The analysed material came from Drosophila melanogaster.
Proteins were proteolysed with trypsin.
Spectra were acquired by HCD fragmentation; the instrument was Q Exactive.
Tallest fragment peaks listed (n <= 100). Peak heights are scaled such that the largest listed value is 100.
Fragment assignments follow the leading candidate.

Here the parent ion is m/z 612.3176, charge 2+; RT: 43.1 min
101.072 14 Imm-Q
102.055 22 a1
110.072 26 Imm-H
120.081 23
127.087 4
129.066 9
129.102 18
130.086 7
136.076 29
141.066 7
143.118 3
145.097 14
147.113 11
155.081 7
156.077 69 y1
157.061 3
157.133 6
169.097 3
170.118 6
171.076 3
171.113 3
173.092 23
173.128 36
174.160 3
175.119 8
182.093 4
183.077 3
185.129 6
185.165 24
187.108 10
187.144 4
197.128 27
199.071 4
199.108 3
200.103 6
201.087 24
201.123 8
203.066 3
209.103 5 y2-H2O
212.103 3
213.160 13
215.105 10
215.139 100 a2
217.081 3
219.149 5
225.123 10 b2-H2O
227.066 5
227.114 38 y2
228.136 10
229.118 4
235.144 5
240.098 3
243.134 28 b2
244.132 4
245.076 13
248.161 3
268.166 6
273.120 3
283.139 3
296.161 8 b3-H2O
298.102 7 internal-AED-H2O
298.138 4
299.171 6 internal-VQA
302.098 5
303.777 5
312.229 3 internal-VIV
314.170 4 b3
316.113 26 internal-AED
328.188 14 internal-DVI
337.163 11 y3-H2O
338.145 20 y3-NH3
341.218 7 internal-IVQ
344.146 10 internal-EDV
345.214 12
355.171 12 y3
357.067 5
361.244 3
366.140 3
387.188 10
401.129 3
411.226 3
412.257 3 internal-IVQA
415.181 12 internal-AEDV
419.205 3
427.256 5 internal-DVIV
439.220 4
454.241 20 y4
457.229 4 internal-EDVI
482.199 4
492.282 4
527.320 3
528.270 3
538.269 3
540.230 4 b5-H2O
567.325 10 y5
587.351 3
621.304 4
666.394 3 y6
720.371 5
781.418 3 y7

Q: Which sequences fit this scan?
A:
* ELAEDVIVQAH 99%

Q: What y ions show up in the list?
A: y1, y2, y3, y4, y5, y6 and y7.

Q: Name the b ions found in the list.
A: b2 and b3.